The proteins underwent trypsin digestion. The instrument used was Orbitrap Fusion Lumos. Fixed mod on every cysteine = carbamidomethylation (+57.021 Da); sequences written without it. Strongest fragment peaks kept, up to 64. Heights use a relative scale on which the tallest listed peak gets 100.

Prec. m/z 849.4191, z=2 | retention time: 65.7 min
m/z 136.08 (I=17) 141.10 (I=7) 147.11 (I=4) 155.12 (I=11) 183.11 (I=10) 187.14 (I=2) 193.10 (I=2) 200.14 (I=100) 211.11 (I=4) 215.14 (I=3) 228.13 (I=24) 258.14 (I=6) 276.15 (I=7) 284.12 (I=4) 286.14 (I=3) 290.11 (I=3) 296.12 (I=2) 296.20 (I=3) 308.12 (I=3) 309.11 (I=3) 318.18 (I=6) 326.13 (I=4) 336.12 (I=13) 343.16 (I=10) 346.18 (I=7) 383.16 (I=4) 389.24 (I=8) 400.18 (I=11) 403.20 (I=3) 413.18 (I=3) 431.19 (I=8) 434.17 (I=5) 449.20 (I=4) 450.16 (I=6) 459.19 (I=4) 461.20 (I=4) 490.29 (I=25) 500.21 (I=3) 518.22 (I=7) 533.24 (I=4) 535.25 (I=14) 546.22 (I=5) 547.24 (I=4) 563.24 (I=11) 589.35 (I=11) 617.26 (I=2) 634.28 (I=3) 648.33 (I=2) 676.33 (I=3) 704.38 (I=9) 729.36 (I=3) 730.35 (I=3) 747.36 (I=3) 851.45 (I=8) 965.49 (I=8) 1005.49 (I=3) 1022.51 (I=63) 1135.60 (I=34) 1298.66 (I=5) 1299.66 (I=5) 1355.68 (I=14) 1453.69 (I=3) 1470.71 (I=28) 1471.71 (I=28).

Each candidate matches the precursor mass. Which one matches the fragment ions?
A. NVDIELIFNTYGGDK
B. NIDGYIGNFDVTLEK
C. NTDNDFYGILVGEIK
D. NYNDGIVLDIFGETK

B: NIDGYIGNFDVTLEK. Matched b and y fragment ions: 1 for A, 18 for B, 2 for C and 1 for D.

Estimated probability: 0.99
What each peak is: [(136.08, "imm. Y"), (147.11, "y1"), (187.14, "int TL-CO"), (200.14, "a2"), (211.11, "b2-NH3"), (215.14, "int TL"), (228.13, "b2"), (258.14, "y2-H2O"), (276.15, "y2"), (286.14, "int IDG"), (326.13, "b3-NH3"), (336.12, "int DGY"), (343.16, "b3"), (383.16, "b4-NH3"), (389.24, "y3"), (400.18, "b4"), (434.17, "int GNFD"), (449.20, "int IDGY"), (490.29, "y4"), (535.25, "a5"), (546.22, "b5-NH3"), (563.24, "b5"), (589.35, "y5"), (676.33, "b6"), (704.38, "y6"), (851.45, "y7"), (965.49, "y8"), (1005.49, "y9-NH3"), (1022.51, "y9"), (1135.60, "y10"), (1298.66, "y11"), (1299.66, "y11 isotope"), (1355.68, "y12"), (1453.69, "y13-NH3"), (1470.71, "y13"), (1471.71, "y13 isotope")]